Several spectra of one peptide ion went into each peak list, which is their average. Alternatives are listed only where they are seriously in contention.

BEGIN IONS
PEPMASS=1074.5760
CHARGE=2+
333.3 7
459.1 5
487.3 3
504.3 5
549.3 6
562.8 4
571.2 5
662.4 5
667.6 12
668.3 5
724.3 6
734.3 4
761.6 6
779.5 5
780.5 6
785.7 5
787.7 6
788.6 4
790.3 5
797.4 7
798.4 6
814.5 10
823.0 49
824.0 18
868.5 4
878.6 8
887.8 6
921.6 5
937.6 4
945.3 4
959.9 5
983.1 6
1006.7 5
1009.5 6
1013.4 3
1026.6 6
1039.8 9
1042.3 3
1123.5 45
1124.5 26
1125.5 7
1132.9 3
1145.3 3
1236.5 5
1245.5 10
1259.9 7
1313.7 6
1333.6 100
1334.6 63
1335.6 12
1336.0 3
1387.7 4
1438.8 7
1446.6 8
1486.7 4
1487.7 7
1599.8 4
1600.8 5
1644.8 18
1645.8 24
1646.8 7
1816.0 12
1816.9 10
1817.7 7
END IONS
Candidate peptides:
1) FNLEPTLPLPHQVITDGTR - 99%
Chemical formula: C97H154N26O29; Calculated monoisotopic mass: 2147.1375 Da; Share of listed intensity explained: 61%; Cleavages seen: 10 of 18; From protein: Aerobic respiration control sensor protein ArcB (arcB, P0AEC3); Residues: 380-398; Organism: Escherichia coli; Order taken from the database: F1-E4, P5-T6, H11-Q12, T15-D16, G17-R19
Ion assignments:
- y3, 333.3
- b4-17, 487.3
- b4, 504.3
- y5, 549.3
- y6, 662.4
- y12^2+, 667.6
- b7-18, 797.4
- y15^2+, 823.0
- y16-18^2+, 878.6
- y9-17, 1009.5
- y9, 1026.6
- y10, 1123.5
- y10 M+1, 1124.5
- y11, 1236.5
- y12, 1333.6
- y12 M+1, 1334.6
- b12, 1387.7
- y13, 1446.6
- b13, 1486.7
- b14, 1599.8
- y15, 1644.8
- b16, 1816.0
- b16 M+1, 1816.9

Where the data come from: Sample organism: Escherichia coli. How were the ions fragmented? By CID. Low-resolution MS/MS; allow 0.5 m/z on fragment masses.